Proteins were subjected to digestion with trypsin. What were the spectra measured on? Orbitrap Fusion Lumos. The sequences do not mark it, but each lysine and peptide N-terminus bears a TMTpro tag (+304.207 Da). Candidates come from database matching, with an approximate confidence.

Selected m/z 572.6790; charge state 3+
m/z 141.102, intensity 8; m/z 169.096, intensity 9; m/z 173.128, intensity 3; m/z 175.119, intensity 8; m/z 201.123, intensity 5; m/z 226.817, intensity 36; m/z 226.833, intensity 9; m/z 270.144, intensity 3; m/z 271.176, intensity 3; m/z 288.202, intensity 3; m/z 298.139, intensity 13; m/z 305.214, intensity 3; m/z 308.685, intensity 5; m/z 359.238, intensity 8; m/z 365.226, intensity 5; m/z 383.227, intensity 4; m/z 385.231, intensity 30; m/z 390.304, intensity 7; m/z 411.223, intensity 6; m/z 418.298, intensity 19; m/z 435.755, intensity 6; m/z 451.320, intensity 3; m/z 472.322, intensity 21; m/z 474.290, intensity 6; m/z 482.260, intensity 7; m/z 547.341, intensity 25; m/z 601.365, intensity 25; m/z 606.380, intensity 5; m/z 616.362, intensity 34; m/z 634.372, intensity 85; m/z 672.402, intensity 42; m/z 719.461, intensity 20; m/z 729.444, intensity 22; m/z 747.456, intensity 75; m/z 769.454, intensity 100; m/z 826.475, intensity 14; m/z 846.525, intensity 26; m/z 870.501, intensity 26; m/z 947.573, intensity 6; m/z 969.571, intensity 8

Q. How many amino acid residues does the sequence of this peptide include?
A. It contains 13 residues.

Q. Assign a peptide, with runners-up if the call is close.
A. {"IESLVTPAELALR": "confident, 99%"}

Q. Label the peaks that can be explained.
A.
int. PA-CO 141.102
int. PA 169.096
int. SL-CO 173.128
y1 175.119
int. SL 201.123
int. TPA 270.144
y2-NH3 271.176
y2 288.202
int. PAE 298.139
intact tag 305.214
y3 359.238
y7^2 385.231
a1 390.304
int. PAEL 411.223
b1 418.298
y8^2 435.755
y4 472.322
int. PAELA 482.260
b2 547.341
y5 601.365
a3 606.380
b3-H2O 616.362
b3 634.372
y6 672.402
a4 719.461
b4-H2O 729.444
b4 747.456
y7 769.454
b5 846.525
y8 870.501
b6 947.573
y9 969.571

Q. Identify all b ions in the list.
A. b1, b2, b3, b4, b5 and b6.

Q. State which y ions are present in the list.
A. y1, y2, y3, y4, y5, y6, y7, y8 and y9.

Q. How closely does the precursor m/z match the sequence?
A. Theory gives m/z 572.6791; the error is then -0.1 ppm.